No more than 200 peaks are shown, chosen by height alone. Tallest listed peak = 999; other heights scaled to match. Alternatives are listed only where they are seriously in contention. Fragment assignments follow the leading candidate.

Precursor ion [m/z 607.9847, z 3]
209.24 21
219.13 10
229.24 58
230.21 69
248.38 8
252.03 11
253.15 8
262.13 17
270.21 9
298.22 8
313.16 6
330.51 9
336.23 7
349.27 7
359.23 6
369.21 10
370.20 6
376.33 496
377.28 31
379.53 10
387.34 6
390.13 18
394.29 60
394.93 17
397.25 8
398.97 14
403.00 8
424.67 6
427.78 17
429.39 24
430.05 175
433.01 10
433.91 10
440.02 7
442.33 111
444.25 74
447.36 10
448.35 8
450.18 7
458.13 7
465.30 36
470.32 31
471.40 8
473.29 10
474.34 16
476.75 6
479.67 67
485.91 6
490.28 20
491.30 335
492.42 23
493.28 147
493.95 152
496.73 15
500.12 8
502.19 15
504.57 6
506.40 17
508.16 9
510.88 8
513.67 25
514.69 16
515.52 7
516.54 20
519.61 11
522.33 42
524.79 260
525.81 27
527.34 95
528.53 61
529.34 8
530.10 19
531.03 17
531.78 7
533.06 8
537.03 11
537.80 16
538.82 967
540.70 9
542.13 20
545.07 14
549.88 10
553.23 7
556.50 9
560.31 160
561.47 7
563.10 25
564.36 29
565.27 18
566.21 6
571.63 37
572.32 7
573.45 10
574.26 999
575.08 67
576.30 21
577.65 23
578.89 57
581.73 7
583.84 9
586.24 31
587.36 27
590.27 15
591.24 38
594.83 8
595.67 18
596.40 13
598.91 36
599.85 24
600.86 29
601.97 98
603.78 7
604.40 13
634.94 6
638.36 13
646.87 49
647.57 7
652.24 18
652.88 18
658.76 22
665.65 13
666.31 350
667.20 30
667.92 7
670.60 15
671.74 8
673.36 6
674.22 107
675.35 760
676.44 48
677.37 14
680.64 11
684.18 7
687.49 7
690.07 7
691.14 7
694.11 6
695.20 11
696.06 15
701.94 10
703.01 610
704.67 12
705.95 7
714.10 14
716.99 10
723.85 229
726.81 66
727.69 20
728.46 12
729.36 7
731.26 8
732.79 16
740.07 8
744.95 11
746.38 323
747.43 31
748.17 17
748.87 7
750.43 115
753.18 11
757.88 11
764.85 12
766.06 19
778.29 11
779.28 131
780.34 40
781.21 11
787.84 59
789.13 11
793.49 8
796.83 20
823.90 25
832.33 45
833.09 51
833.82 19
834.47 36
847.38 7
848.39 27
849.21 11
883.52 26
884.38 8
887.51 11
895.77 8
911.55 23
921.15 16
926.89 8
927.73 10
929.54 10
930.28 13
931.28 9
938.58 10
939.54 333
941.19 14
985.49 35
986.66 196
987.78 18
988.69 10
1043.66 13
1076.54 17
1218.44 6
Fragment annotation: 376.33 y1, 442.33 y6^2, 470.32 b5^2, 491.30 y2, 492.42 y2 iso1, 522.33 y7^2, 538.82 b6^2, 574.26 b7^2, 578.89 y8^2, 601.97 parent-18^3, 666.31 b3 or b9^2, 675.35 y4, 676.44 y4 iso1, 723.85 b10^2 or y10^2, 746.38 y5, 747.43 y5 iso1, 779.28 b4, 780.34 b4 iso1, 883.52 y6, 884.38 y6 iso1, 939.54 b5
Match: [TMT6plex]-FC[Carbamidomethyl]EIC[Carbamidomethyl]HAALDK[TMT6plex] (prob. 99%)
Mods: a TMT 6/10/11-plex tag on the N-terminus, carbamidomethylation on C2, carbamidomethylation on C5 and a TMT 6/10/11-plex tag on K11; Monoisotopic mass: 1820.9319 Da; Precursor mass error: +0.2 ppm; Share of listed intensity explained: 53%; Backbone bonds with an ion: 7 of 10; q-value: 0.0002; Protein's organism: Paratrimastix pyriformis; Precursor neutral mass: 1820.932 Da; Order taken from the database: F1-E3, A8-L9

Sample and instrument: Organism(s): Paratrimastix pyriformis. Experimental condition: material: cells; tmt channels: differential centrifugation subcellular fractions (LOPIT). Digestion: trypsin. Fragmentation: CID; instrument: Orbitrap Fusion. Fragment masses are of low resolution, good to about 0.5 m/z.